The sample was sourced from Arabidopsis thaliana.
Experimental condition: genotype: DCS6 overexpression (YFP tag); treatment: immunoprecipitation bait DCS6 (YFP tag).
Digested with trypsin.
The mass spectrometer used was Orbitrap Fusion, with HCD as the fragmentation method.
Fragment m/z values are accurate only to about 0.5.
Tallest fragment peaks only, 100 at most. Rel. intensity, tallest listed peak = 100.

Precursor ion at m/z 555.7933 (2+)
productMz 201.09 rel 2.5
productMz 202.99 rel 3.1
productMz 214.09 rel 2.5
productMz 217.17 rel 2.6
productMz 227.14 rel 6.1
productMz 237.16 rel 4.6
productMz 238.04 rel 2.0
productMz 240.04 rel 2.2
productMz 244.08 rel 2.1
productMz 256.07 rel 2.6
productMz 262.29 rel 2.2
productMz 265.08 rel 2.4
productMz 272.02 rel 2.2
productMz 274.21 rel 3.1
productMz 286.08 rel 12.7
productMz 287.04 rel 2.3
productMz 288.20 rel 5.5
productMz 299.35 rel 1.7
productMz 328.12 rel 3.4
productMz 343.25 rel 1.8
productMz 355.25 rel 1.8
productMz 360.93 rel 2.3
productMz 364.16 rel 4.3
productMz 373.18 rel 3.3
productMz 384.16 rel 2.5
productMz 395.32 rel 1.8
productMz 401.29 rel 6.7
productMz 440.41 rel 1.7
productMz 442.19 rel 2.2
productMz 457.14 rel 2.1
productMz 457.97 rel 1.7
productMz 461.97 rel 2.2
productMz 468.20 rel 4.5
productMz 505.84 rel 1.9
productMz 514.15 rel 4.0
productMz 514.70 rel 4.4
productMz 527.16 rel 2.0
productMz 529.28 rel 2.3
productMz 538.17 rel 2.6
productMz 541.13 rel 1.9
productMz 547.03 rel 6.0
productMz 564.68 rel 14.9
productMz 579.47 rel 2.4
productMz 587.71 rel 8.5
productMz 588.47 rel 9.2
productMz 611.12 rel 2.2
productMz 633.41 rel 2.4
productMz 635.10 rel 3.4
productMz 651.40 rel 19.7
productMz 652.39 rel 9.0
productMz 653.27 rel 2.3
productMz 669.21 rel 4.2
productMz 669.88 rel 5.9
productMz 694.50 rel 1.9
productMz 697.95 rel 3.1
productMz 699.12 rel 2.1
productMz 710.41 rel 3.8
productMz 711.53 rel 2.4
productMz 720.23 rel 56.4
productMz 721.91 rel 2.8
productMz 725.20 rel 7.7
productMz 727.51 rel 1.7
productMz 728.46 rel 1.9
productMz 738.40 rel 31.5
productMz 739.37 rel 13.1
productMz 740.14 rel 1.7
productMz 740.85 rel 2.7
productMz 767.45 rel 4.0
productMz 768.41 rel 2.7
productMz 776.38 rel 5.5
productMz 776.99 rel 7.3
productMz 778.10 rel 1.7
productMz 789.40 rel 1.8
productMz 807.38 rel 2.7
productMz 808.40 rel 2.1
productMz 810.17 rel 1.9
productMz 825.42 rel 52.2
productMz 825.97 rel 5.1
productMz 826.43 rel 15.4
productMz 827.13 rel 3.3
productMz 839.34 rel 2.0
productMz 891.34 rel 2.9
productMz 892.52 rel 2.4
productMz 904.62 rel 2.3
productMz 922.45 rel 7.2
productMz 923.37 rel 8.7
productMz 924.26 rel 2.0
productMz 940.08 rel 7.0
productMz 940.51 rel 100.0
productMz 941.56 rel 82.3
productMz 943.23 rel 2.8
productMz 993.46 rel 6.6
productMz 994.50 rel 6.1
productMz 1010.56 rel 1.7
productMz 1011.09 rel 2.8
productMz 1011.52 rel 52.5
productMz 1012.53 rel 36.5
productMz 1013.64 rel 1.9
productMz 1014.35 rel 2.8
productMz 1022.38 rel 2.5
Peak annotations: 288.20 = y2; 401.29 = y3; 651.40 = y5; 738.40 = y6; 825.42 = y7; 940.51 = y8; 1011.52 = y9; 286.08 = b3; 373.18 = b4; 710.41 = b7; 633.41 = y5-H2O; 807.38 = y7-H2O; 922.45 = y8-H2O; 923.37 = y8-NH3; 993.46 = y9-H2O; 442.19 = b5-H2O; 529.28 = b6-H2O; 652.39 = y5 M+1; 739.37 = y6 M+1; 924.26 = y8-NH3 M+1; 1012.53 = y9 M+1
Likeliest peptide: VADSSSYLIR, 99%
Modifications: none
Elemental formula: C48H79N13O17
Intensity explained: 48%
Bonds covered: 7 of 9